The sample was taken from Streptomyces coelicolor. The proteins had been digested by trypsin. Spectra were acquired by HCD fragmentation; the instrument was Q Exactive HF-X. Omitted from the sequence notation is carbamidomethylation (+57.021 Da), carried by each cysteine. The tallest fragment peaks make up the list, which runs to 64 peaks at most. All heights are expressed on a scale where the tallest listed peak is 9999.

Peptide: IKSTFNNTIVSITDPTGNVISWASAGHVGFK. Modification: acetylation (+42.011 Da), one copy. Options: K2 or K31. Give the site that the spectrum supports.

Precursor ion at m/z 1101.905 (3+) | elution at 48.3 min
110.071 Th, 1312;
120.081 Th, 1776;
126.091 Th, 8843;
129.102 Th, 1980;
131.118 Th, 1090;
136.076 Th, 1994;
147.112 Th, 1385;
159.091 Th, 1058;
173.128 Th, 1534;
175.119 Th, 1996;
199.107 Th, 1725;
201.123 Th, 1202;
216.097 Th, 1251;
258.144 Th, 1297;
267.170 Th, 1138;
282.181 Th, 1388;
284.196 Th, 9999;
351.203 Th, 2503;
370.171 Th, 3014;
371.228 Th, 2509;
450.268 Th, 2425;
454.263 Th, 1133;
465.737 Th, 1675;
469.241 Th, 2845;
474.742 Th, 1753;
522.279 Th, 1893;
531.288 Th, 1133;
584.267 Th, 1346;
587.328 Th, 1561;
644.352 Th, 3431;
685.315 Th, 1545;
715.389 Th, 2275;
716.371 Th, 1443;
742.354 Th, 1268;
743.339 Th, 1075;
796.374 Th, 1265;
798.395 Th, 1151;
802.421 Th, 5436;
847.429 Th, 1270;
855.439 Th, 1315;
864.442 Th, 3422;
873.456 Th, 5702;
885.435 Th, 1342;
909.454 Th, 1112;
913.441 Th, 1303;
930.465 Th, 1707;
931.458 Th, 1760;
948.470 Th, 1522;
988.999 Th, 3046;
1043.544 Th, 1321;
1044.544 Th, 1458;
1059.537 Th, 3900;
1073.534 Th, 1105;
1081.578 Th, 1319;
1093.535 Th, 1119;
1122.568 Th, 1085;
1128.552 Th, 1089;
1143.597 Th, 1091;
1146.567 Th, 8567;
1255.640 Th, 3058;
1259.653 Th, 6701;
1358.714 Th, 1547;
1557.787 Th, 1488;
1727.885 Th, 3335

The site is K2, and the peptide is written IK[+42.0106]STFNNTIVSITDPTGNVISWASAGHVGFK. There is a fit between b2 at 284.196, y11 at 1146.567 and y12 at 1259.653 and K2, and none between b2 at 284.196, y11 at 1146.567 and y12 at 1259.653 and K31.

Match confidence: near certain
Ion assignments: 110.071 (imm(H)) | 120.081 (imm(F)) | 126.091 (imm(K(ac)-NH3)) | 129.102 (y1-H2O) | 147.112 (y1) | 159.091 (imm(W)) | 173.128 (internal SI-CO) | 199.107 (internal PT) | 201.123 (internal SI) | 216.097 (internal NT) | 258.144 (internal K[+42.0106]S) | 267.170 (b2-NH3) | 284.196 (b2) | 351.203 (y3) | 370.171 (internal PTGN) | 371.228 (b3) | 450.268 (y4) | 454.263 (b4-H2O) | 465.737 (b8-H2O 2+) | 469.241 (internal PTGNV) | 474.742 (b8 2+) | 522.279 (b9-H2O 2+) | 531.288 (b9 2+) | 587.328 (y5) | 644.352 (y6) | 715.389 (y7) | 802.421 (y8) | 847.429 (b7) | 855.439 (y9-H2O) | 864.442 (y17 2+) | 873.456 (y9) | 913.441 (y18-NH3 2+) | 930.465 (b8-H2O) | 931.458 (b8-NH3) | 948.470 (b8) | 1043.544 (b9-H2O) | 1044.544 (b9-NH3) | 1059.537 (y10) | 1128.552 (y11-H2O) | 1143.597 (b10-NH3) | 1146.567 (y11) | 1259.653 (y12) | 1358.714 (y13) | 1727.885 (y17)